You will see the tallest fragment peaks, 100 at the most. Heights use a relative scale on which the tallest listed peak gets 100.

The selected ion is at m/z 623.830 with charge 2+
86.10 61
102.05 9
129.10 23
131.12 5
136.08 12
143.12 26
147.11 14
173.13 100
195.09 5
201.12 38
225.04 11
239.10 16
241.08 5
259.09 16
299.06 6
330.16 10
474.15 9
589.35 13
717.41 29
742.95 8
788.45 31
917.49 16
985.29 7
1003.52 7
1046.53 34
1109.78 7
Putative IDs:
1. SLEEAGATVELK [99%]
Modified residues: none; Molecular formula: C53H91N13O21; Calculated monoisotopic mass: 1245.6452 Da; Explained intensity: 77%; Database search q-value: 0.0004; Organism: Flavobacterium johnsoniae; Measured neutral mass: 1245.645 Da
Matched peaks:
86.10 → imm L/I
102.05 → imm E
129.10 → y1-H2O
147.11 → y1
173.13 → a2
201.12 → b2
241.08 → internal EE-H2O
259.09 → internal EE
330.16 → b3
589.35 → y5
717.41 → y7
788.45 → y8
917.49 → y9
1046.53 → y10

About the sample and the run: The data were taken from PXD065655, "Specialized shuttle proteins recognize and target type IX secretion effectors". Material from Flavobacterium johnsoniae was analysed. Digestion protease: trypsin. The experiment used Q Exactive Plus as its mass spectrometer. These are deconvoluted peaks, so an ion of higher charge, the precursor included, can appear at its 1+ m/z.